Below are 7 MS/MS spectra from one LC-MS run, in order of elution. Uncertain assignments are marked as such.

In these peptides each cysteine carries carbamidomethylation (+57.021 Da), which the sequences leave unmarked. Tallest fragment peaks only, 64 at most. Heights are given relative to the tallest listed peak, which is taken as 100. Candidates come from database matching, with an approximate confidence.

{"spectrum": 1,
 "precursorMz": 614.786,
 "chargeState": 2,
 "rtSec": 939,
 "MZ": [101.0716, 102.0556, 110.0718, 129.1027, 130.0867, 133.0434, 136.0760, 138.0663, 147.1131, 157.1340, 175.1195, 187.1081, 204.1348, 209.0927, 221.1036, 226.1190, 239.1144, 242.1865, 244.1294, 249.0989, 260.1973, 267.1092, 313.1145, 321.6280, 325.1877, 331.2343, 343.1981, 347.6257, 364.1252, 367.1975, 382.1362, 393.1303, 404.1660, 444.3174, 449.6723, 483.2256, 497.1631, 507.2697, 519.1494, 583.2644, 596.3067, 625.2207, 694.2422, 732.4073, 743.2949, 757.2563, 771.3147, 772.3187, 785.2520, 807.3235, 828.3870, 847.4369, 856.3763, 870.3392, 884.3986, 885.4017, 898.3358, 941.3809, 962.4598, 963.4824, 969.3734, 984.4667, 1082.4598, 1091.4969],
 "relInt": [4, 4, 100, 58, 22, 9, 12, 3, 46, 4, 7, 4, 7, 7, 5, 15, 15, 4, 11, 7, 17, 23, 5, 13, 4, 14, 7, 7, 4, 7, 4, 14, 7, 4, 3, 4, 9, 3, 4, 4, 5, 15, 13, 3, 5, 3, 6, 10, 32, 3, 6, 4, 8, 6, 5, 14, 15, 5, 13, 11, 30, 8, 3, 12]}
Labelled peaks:
imm(Q): 101.0716
imm(E): 102.0556
imm(H): 110.0718
y1-H2O: 129.1027
y1-NH3: 130.0867
imm(C(cam)): 133.0434
y1: 147.1131
a2: 239.1144
y2-H2O: 242.1865
b2-H2O: 249.0989
y2: 260.1973
b2: 267.1092
b5²⁺: 313.1145
y3: 331.2343
b3-H2O: 364.1252
b3: 382.1362
b6²⁺: 393.1303
y4: 444.3174
b7²⁺: 449.6723
b4: 497.1631
int DDQC: 519.1494
b5: 625.2207
y6: 732.4073
a6: 757.2563
b6: 785.2520
y7: 847.4369
a7: 870.3392
b7: 898.3358
a8: 941.3809
y8: 962.4598
b8: 969.3734
b9: 1082.4598
y9: 1091.4969
Plausible peptides:
1) HEDDQCIAIK, probability 99%
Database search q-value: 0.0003
Precursor neutral mass: 1227.557 Da

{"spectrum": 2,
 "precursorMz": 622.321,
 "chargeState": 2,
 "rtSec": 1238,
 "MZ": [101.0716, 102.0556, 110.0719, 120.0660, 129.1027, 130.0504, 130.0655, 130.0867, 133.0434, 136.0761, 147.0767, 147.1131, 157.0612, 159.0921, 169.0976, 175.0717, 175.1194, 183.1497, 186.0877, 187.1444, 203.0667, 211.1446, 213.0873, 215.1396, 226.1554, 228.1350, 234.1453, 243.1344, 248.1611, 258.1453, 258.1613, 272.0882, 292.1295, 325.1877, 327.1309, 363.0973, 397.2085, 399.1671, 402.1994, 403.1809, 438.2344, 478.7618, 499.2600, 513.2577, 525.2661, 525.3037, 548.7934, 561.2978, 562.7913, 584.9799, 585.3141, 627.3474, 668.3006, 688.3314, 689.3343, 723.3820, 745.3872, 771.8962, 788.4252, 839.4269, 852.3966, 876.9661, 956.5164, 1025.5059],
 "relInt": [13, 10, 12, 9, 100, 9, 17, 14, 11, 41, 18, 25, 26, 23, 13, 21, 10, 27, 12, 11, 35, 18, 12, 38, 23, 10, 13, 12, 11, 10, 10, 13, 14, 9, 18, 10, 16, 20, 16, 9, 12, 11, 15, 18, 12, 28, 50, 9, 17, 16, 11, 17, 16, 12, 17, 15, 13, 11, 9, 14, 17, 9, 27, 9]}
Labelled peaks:
y1-H2O: 102.0556
y1: 120.0660
imm(W): 159.0921
b2-NH3: 169.0976
b4: 402.1994
b9²⁺: 513.2577
b10²⁺: 562.7913
b6: 627.3474
y6: 745.3872
b8: 839.4269
b9: 1025.5059
Plausible peptides:
1) KGSEPKPDWVT, probability 99%
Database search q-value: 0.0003
Precursor neutral mass: 1242.627 Da

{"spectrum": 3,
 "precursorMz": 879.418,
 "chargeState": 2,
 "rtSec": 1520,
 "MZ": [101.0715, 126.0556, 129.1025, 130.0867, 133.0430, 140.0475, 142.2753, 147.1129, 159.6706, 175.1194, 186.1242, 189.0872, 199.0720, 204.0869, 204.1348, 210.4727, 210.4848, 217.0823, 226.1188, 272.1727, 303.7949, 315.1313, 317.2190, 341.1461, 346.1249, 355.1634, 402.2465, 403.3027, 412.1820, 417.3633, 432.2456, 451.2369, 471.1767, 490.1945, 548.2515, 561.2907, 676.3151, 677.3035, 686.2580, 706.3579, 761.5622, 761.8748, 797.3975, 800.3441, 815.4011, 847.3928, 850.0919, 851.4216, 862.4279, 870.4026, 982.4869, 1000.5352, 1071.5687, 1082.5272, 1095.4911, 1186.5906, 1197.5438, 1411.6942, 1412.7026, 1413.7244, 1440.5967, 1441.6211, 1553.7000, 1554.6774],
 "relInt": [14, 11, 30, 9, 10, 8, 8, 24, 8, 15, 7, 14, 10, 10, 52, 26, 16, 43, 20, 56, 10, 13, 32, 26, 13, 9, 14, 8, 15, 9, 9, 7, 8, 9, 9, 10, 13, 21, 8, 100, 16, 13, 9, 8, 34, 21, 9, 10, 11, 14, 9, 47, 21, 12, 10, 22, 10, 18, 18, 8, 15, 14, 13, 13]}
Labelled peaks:
imm(Q): 101.0715
y1-H2O: 129.1025
y1-NH3: 130.0867
y1: 147.1129
y2-H2O: 186.1242
a2: 189.0872
b2-H2O: 199.0720
y2: 204.1348
b2: 217.0823
int PQ: 226.1188
int QDA: 315.1313
y3: 317.2190
int PQD: 341.1461
b3: 346.1249
int EPQ: 355.1634
int PQDA: 412.1820
y4: 432.2456
y5: 561.2907
y6: 676.3151
b6: 686.2580
y13²⁺: 706.3579
y14-H2O²⁺: 761.8748
precursor-NH3²⁺: 870.4026
y9: 1000.5352
y10: 1071.5687
y11: 1186.5906
b14: 1553.7000
Plausible peptides:
1) SEEPQDAPKVDEDIGK selected as M+1, probability 99%
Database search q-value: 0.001
Precursor neutral mass: 1756.821 Da (M+1 peak)

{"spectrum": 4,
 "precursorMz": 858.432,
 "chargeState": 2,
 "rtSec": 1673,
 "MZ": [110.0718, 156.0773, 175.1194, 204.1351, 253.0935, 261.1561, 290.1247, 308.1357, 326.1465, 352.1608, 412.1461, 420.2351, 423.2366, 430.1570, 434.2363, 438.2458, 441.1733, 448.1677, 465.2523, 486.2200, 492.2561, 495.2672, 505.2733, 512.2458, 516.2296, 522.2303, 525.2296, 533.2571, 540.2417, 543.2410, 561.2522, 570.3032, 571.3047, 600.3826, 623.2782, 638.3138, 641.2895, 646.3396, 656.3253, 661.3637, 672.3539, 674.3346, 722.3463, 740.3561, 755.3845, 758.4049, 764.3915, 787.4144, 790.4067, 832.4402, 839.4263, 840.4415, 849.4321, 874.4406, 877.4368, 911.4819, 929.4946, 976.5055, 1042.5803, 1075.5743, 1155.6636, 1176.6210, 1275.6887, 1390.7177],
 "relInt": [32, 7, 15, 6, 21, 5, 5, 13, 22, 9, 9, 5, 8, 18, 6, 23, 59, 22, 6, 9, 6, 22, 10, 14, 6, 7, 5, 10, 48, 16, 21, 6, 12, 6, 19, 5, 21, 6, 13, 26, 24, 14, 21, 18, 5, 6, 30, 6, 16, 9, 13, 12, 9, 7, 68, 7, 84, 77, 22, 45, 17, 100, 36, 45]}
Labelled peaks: nothing assigned
Plausible peptides: unidentified
Precursor neutral mass: 1714.849 Da

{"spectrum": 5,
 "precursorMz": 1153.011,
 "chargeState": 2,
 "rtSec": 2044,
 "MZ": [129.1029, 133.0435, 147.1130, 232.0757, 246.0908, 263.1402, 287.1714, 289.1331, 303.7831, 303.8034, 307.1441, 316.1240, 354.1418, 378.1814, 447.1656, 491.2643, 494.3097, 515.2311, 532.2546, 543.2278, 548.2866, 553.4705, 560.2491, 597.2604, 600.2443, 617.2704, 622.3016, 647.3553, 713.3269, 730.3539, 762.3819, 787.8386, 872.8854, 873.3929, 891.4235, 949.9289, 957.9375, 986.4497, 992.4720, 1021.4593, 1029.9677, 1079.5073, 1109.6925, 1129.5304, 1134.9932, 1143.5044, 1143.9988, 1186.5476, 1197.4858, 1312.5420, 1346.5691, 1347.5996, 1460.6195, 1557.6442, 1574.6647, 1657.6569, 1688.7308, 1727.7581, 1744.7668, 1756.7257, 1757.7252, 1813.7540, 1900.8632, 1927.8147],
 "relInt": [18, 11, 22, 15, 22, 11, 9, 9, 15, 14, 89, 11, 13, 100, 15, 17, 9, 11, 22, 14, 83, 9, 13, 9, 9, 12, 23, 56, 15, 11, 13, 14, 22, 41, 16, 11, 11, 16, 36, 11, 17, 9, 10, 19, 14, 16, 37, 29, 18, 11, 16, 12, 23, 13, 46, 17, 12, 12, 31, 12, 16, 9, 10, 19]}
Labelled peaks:
y1-H2O: 129.1029
imm(C(cam)): 133.0435
y1: 147.1130
int AC: 232.0757
b2: 246.0908
y2-H2O: 289.1331
y2: 307.1441
int NSGG: 316.1240
y3: 378.1814
b5: 447.1656
y4: 491.2643
a6: 532.2546
b6-NH3: 543.2278
y5: 548.2866
b6: 560.2491
b7-NH3: 600.2443
b7: 617.2704
y6: 647.3553
b8-NH3: 713.3269
b8: 730.3539
y7: 762.3819
y14²⁺: 787.8386
y16²⁺: 872.8854
y16²⁺ isotope: 873.3929
y8: 891.4235
y18²⁺: 957.9375
y19²⁺: 986.4497
y9: 992.4720
y20-NH3²⁺: 1021.4593
y20²⁺: 1029.9677
y10: 1129.5304
precursor-H2O²⁺: 1143.5044
precursor-NH3²⁺: 1143.9988
y11: 1186.5476
b13: 1312.5420
y12: 1346.5691
y13: 1460.6195
y14-NH3: 1557.6442
y14: 1574.6647
b16: 1657.6569
y16-NH3: 1727.7581
y16: 1744.7668
b17: 1756.7257
b17 isotope: 1757.7252
b18: 1813.7540
Plausible peptides:
1) MNSGGIGINNCGHTEDVGIACK selected as M+1, probability 99%
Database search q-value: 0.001
Precursor neutral mass: 2304.007 Da (M+1 peak)

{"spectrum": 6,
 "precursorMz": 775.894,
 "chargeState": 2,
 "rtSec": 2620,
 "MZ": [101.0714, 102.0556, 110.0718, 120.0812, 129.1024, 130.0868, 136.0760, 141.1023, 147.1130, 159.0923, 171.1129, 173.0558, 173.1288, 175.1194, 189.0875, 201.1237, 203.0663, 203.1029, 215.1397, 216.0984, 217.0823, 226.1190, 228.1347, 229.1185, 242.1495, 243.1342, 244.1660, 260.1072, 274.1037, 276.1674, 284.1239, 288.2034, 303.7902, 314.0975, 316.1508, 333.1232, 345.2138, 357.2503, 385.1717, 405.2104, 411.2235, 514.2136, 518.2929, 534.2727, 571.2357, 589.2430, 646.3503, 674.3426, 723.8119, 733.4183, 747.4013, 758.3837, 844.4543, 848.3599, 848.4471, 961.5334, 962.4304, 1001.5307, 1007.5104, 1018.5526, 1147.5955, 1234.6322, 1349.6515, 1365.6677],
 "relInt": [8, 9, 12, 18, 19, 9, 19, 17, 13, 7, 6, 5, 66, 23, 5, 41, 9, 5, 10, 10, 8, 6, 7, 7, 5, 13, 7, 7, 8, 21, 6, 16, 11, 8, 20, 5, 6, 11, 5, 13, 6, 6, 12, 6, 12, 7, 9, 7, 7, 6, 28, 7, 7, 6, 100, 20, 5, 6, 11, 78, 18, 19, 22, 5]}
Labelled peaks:
imm(Q): 101.0714
imm(E): 102.0556
int GI: 171.1129
a2: 173.1288
y1: 175.1194
int SE-CO: 189.0875
b2: 201.1237
int DS: 203.0663
int TT: 203.1029
int IT: 215.1397
int SE: 217.0823
int LD: 229.1185
int QL: 242.1495
int LE: 243.1342
int SEG: 274.1037
y2: 276.1674
b3: 316.1508
b4-H2O: 385.1717
y3: 405.2104
b5-H2O: 514.2136
y4: 518.2929
b6-H2O: 571.2357
b6: 589.2430
y5: 646.3503
y6: 747.4013
y7: 848.4471
y8: 961.5334
y9-NH3: 1001.5307
y9: 1018.5526
y10: 1147.5955
y11: 1234.6322
y12: 1349.6515
Plausible peptides:
1) SLDSEGITTQLETR selected as M+1, probability 99%
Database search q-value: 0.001
Precursor neutral mass: 1549.773 Da (M+1 peak)

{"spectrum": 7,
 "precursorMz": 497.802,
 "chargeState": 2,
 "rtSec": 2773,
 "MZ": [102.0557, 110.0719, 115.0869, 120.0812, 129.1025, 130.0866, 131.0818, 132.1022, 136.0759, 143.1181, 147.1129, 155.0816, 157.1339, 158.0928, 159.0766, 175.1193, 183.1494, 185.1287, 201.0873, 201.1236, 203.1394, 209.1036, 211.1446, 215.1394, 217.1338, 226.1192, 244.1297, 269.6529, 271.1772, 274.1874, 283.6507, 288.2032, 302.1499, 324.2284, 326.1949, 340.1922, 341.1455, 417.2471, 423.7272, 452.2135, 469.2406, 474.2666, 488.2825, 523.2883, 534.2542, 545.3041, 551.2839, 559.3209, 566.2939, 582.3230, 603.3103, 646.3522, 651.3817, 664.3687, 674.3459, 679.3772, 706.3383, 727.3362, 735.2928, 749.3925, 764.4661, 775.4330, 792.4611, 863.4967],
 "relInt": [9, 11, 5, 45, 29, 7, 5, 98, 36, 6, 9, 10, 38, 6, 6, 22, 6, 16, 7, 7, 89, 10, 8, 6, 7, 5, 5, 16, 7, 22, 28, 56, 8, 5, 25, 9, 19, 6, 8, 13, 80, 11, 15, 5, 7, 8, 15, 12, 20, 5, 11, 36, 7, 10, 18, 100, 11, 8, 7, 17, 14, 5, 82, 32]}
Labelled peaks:
imm(E): 102.0557
y1: 132.1022
int PL-CO: 183.1494
y2-H2O: 185.1287
y2: 203.1394
int PL: 211.1446
b4-H2O²⁺: 226.1192
b5²⁺: 283.6507
int PLI: 324.2284
b6²⁺: 340.1922
int PEN: 341.1455
b4-NH3: 452.2135
b4: 469.2406
int PENPL: 551.2839
b5: 566.2939
a6: 651.3817
int PENPLI: 664.3687
b6: 679.3772
a7: 764.4661
b7-NH3: 775.4330
b7: 792.4611
b8: 863.4967
Plausible peptides:
1) KPENPLIAI, probability 98%
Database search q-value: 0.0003
Precursor neutral mass: 993.589 Da

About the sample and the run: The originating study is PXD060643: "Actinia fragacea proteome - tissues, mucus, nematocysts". Biological source: Actinia fragacea. Conditions of this sample: extract: SDT buffer protein extract, trypsin digest. The enzyme used for digestion was trypsin. Fragmentation was carried out by HCD, with Q Exactive HF as the instrument.